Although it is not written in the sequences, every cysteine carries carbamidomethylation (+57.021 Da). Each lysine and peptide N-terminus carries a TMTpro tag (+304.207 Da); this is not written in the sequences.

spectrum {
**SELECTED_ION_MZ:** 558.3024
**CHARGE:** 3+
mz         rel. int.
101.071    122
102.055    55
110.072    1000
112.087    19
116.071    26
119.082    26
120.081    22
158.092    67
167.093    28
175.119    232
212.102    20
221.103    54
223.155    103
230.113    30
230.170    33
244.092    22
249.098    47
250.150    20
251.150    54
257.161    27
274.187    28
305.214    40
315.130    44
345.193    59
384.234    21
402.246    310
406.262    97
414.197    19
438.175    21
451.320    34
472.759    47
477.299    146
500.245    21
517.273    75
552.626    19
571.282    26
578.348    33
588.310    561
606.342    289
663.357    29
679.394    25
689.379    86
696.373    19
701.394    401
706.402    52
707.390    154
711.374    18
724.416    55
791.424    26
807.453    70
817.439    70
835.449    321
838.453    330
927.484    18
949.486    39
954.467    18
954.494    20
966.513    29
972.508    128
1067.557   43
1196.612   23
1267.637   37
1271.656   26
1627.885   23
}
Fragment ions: 175.119 [y_1]; 274.187 [y_2]; 402.246 [y_3]; 517.273 [y_4]; 588.310 [y_5]; 701.394 [y_6]; 838.453 [y_7]; 966.513 [y_8]; 1067.557 [y_9]; 1196.612 [y_10]; 1267.637 [y_11]; 406.262 [b_1]; 477.299 [b_2]; 606.342 [b_3]; 707.390 [b_4]; 835.449 [b_5]; 972.508 [b_6]; 1271.656 [b_9]; 158.092 [y_1-NH3]; 257.161 [y_2-NH3]; 384.234 [y_3-H2O]; 500.245 [y_4-NH3]; 571.282 [y_5-NH3]; 949.486 [y_8-NH3]; 689.379 [b_4-H2O]; 817.439 [b_5-H2O]; 954.494 [b_6-H2O]; 578.348 [a_3]; 679.394 [a_4]; 807.453 [a_5]; 552.626 [parent-NH3 3+]; 212.102 [TQ-H2O internal]; 223.155 [HI-CO internal]; 230.113 [TQ internal]; 244.092 [DQ internal]; 251.150 [HI internal]; 315.130 [ADQ internal]; 414.197 [ADQV internal]; 101.071 [immonium Q]; 102.055 [immonium E]; 110.072 [immonium H]; 112.087 [immonium R-NH3]; 305.214 [cleaved tag]
What it could be:
#1 TAETQHIADQVR	very high
PTMs: only the fixed ones
Cleavages seen: 11 of 11
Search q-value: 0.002
Species: Homo sapiens
Specificity: one end was not made by the enzyme
Order not shown by the fragments: none

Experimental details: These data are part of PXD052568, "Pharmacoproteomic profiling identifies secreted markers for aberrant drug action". In terms of species, the sample is from Homo sapiens. Conditions of this sample: strain: HepaRG. Cleaved with trypsin.